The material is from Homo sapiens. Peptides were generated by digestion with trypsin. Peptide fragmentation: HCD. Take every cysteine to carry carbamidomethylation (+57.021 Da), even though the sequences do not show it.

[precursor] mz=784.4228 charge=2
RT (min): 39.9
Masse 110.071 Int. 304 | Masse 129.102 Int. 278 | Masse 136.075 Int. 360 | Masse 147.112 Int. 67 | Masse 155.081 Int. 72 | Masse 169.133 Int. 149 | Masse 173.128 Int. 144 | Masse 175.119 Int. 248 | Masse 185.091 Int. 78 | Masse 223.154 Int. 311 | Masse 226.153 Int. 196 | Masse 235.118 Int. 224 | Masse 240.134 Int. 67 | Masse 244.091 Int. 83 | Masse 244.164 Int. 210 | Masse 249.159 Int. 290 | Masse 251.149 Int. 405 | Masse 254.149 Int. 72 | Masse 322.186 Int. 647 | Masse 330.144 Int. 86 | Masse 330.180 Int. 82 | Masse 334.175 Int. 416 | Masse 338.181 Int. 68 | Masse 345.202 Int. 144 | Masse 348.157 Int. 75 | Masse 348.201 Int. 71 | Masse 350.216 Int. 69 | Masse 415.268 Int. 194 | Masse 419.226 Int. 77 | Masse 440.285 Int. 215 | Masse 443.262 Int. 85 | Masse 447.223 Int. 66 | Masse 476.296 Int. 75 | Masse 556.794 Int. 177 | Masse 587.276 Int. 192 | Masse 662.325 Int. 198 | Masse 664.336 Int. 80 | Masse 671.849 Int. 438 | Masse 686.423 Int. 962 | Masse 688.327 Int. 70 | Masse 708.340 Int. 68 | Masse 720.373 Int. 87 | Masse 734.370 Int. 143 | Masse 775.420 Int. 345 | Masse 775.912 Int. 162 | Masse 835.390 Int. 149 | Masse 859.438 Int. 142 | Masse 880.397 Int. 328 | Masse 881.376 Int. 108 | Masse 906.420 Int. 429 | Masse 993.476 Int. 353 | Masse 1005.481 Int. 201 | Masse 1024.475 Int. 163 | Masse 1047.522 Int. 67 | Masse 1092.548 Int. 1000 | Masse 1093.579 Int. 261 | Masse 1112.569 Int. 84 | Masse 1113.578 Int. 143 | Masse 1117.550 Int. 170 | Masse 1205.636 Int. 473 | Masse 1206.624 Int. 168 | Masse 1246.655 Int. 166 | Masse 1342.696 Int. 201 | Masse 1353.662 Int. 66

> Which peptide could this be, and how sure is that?
KPHIVISMPQDFR
Confidence in the match: 99%

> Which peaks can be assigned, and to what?
110.071 imm H
175.119 y1+
226.153 b2+
322.186 y2+
345.202 b3-H2O+
348.201 PHI internal
350.216 HIV internal
476.296 b4+
662.325 y5+
671.849 y11++
720.373 y12++
775.420 prec-H2O++
775.912 prec-NH3++
880.397 y7+
993.476 y8+
1092.548 y9+
1205.636 y10+
1246.655 b11+
1342.696 y11+

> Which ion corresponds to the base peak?
What appears at m/z 1092.548 is y9+, namely the last 9 residues (VISMPQDFR), charge 1+.